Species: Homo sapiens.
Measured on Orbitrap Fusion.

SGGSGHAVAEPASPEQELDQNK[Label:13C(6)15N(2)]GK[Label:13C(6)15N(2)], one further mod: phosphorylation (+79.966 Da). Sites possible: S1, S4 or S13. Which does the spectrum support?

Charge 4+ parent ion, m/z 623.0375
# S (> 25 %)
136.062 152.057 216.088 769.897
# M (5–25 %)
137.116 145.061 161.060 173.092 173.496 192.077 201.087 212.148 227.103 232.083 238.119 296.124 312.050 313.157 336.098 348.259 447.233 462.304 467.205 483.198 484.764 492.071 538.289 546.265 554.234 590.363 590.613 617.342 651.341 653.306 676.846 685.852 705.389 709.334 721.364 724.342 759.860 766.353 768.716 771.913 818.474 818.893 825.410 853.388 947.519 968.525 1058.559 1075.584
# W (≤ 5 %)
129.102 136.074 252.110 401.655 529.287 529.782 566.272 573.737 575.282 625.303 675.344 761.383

With the modification at S13, the peptide reads SGGSGHAVAEPAS[Phospho]PEQELDQNK[Label:13C(6)15N(2)]GK[Label:13C(6)15N(2)]. Localization to S13 is in line with b8 at 653.306, b9 at 724.342 and b10 at 853.388; localization to S4 is not. The observation of b8 at 653.306, b9 at 724.342 and b10 at 853.388 is consistent with S13 and inconsistent with S1.

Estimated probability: 99%
Assigned peaks:
137.116  y1-H2O
145.061  b2
212.148  y2
336.098  PAS[Phospho] internal
348.259  y3
462.304  y4
483.198  b6
529.287  y9-H2O²⁺
529.782  y9-NH3²⁺
538.289  y9²⁺
546.265  y14³⁺
554.234  b7
590.363  y5
625.303  a8
651.341  y11²⁺
653.306  b8
685.852  y12-H3PO4²⁺
705.389  y6
721.364  y13-H3PO4²⁺
724.342  b9
769.897  y14-H3PO4²⁺
818.474  y7
818.893  y14²⁺
853.388  b10
947.519  y8
1058.559  y9-NH3
1075.584  y9